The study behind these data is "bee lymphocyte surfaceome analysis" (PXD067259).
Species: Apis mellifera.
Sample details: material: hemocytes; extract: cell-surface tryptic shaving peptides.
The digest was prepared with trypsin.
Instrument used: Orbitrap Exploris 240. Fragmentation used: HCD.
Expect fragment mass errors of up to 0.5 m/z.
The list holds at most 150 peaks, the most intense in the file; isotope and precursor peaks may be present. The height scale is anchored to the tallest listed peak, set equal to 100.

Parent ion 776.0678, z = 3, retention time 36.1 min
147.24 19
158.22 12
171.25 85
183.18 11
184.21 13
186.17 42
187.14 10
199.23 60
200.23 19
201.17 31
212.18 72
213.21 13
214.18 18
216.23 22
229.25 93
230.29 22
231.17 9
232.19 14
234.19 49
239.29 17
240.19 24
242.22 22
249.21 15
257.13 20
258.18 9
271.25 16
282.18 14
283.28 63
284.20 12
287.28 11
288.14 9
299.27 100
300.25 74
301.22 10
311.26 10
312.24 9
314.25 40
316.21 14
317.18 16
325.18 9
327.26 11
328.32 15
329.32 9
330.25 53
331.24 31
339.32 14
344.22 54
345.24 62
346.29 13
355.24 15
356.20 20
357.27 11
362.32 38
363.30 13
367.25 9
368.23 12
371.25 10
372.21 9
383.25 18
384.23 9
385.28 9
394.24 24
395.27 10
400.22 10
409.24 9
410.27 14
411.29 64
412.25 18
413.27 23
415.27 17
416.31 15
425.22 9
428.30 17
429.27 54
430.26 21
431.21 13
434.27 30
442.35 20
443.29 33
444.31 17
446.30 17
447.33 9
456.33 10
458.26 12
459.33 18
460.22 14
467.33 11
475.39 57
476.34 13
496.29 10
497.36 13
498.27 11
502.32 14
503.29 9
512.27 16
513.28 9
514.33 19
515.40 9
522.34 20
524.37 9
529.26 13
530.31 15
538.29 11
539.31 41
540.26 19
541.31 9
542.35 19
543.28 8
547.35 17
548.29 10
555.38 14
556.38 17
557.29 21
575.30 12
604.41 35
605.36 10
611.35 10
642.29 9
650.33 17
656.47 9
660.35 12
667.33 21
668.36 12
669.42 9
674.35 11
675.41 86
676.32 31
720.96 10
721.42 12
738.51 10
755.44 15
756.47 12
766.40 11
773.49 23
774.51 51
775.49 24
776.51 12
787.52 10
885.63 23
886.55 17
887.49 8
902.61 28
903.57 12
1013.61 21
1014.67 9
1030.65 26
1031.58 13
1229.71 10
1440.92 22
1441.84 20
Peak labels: 147.24 y1 +K, 234.19 y2 +S, 362.32 y3 +Q, 475.39 y4 +L, 604.41 y5 +E, 675.41 y6 +A, 902.61 y8 +QV, 1030.65 y9 +Q, 1229.71 y11 +AQ, 1440.92 y13 +PN, 720.96 y13(2+), 199.23 b2 +VV, 314.25 b3 +D, 429.27 b4 +D, 542.35 b5 +I, 773.49 b8 +SSG, 216.23 y2-18, 345.24 y3-17, 1013.61 y9-17, 411.29 b4-18, 524.37 b5-18, 611.35 b6-18, 755.44 b8-18, 171.25 a2, 363.30 y3 isotope, 412.25 b4-18 isotope, 430.26 b4 isotope, 476.34 y4 isotope, 543.28 b5 isotope, 605.36 y5 isotope, 676.32 y6 isotope, 903.57 y8 isotope, 1014.67 y9-17 isotope, 1031.58 y9 isotope, 1441.84 y13 isotope
Proposed peptide: VVDDISSGIPNAQQQVAELQSK, probability 0.99
Precursor mass error: +0.2 ppm
Taxon: Apis mellifera
Order not fixed by the main ion series: S6-G8, P10-N11, A12-Q13, Q15-V16